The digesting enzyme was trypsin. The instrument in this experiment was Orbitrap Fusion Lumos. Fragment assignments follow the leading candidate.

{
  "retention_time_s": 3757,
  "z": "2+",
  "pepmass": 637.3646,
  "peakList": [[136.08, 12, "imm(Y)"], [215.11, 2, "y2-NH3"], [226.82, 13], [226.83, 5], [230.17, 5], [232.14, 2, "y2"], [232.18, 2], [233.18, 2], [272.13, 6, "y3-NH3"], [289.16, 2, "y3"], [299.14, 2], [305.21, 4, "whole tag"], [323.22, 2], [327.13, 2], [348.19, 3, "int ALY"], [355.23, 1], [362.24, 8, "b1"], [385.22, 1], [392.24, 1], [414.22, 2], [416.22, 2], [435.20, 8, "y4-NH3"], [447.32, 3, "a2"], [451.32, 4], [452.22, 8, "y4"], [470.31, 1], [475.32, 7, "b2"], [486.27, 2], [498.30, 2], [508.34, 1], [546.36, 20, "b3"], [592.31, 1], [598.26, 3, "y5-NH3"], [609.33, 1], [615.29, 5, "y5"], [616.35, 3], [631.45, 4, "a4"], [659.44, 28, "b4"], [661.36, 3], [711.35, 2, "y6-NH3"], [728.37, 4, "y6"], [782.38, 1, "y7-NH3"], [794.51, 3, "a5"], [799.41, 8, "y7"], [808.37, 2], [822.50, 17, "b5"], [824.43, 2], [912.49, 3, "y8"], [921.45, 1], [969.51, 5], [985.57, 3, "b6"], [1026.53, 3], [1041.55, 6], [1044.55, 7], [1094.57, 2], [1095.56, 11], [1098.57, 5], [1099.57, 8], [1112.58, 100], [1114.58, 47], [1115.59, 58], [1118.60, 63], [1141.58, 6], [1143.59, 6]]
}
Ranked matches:
1. [TMTpro]-GIALYYGGR: secure
Mods: a TMTpro tag on the N-terminus | Theoretical neutral mass: 1272.7151 Da | Error: -0.4 ppm | Cleavages seen: 7 of 8 | Neutral mass: 1272.715 Da | Order not shown by the fragments: G8-R9